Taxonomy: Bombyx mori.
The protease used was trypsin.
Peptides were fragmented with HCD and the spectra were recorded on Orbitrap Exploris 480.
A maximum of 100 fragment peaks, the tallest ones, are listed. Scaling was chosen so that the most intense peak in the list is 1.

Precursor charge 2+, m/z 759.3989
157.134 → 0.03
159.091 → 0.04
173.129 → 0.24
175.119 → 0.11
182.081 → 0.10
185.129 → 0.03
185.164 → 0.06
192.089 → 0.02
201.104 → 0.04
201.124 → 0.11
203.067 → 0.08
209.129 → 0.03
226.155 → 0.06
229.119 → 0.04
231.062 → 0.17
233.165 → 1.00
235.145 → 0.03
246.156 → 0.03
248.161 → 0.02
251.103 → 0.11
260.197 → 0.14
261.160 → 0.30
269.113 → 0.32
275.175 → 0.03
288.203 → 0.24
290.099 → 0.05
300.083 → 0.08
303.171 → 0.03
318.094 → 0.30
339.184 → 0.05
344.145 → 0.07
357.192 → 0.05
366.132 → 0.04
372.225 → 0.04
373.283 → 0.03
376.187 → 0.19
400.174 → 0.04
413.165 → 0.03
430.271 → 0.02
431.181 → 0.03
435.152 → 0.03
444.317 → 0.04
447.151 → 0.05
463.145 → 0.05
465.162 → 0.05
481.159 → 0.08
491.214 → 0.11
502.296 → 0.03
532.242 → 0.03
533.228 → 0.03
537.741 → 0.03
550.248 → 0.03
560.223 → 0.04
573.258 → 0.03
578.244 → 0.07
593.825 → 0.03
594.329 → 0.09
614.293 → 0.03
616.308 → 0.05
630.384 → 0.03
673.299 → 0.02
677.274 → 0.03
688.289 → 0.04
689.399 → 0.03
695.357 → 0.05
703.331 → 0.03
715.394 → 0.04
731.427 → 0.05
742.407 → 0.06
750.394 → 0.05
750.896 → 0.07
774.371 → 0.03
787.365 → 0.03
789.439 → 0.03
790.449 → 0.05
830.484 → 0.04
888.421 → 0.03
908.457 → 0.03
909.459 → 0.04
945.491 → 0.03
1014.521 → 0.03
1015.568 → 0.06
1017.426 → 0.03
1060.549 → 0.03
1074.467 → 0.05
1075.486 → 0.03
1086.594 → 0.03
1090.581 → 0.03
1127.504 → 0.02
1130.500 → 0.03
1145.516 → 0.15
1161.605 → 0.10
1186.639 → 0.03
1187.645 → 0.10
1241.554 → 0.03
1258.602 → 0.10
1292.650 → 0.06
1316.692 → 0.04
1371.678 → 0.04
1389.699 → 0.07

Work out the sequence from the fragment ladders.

For the precursor at m/z 759.3989 in charge state 2+, the neutral mass is 1516.783 Da.

y series read C-terminus first; origin at water plus a proton (19.018):
y2 260.197: +241.179 = possibly K + L/I
y3 373.283: +113.086 = L/I
y4 444.317: +71.034 = A
y(n) 630.384: +186.067 = possibly W, or A + D, or E + G
y(n) 731.427: +101.043 = T
y(n) 830.484: +99.057 = V
y(n) 1060.549: +230.065 = possibly D + D
y(n) 1161.605: +101.056 = T
y(n) 1292.650: +131.045 = M
y(n) 1389.699: +97.049 = P
Taking the last y ion from MH+ leaves 128.09 = K

In the b series, reading runs from the N-terminus and begins at a proton (1.007):
b2 226.155: +225.148 = possibly K + P
b3 357.192: +131.037 = M
b(n) 688.289: +331.097 = a gap, left open
b(n) 787.365: +99.076 = V
b(n) 888.421: +101.056 = T
b(n) 1074.467: +186.046 = possibly A + D, or E + G
b(n) 1145.516: +71.049 = A
b(n) 1258.602: +113.086 = L/I
b(n) 1371.678: +113.076 = L/I
From: last b ion; to: whole peptide (MH+ - H2O); difference: 128.10 = K

From these steps alone: KPMT[230.065]VT[186.046]ALLK. Any L could be I.

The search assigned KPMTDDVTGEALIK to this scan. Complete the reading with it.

DD weighs 230.054, for the gap of 230.065.
GE weighs 186.064, for the gap of 186.046.
Its calculated mass is 1516.781 Da, and the precursor gives 1516.783.

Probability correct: 0.99
Annotation: 260.197 y2, 373.283 y3, 444.317 y4, 630.384 y6, 731.427 y7, 830.484 y8, 1060.549 y10, 1161.605 y11, 1292.650 y12, 1389.699 y13, 695.357 y13^2, 226.155 b2, 357.192 b3, 688.289 b6, 787.365 b7, 888.421 b8, 1074.467 b10, 537.741 b10^2, 1145.516 b11, 573.258 b11^2, 1258.602 b12, 1371.678 b13, 209.129 b2-17, 339.184 b3-18, 1127.504 b11-18, 1241.554 b12-17, 750.394 prec-18^2, 750.896 prec-17^2, 431.181 TDDV internal